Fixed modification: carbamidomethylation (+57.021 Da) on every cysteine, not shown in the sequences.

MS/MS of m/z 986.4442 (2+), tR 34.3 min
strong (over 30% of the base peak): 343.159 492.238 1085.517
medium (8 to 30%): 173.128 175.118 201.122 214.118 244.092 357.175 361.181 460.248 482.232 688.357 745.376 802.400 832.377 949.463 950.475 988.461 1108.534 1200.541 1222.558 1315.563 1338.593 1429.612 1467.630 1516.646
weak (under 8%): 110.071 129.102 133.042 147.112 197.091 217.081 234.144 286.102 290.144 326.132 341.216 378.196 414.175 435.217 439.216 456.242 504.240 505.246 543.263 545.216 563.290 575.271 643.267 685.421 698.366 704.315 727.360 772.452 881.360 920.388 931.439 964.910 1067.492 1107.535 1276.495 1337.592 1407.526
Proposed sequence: VNELSNDDPGVQEDVADR, confident, 99%
Modified residues: none; Calculated mass: 1970.8817 Da; Mass error: -4.0 ppm; Share of listed intensity explained: 55%; Bond coverage: 16 of 17; Order not shown by the fragments: V1-N2
Interpreted peaks: 175.118 = y1 | 290.144 = y2 | 361.181 = y3 | 460.248 = y4 | 575.271 = y5 | 704.315 = y6 | 832.377 = y7 | 931.439 = y8 | 988.461 = y9 | 1085.517 = y10 | 543.263 = y10++ | 1200.541 = y11 | 1315.563 = y12 | 1429.612 = y13 | 1516.646 = y14 | 214.118 = b2 | 343.159 = b3 | 456.242 = b4 | 1067.492 = y10-H2O | 197.091 = b2-NH3 | 326.132 = b3-NH3 | 439.216 = b4-NH3 | 173.128 = int LS-CO | 201.122 = int LS | 244.092 = int NE | 357.175 = int NEL

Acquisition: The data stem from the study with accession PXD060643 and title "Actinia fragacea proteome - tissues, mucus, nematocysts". Species: Actinia fragacea. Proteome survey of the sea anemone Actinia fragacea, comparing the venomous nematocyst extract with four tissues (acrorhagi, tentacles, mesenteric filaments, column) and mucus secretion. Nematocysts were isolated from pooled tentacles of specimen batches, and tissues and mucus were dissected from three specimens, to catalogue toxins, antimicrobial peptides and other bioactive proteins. Conditions of this sample: extract: SDT buffer protein extract, trypsin digest. The protease here was trypsin. The spectra were recorded on Q Exactive HF.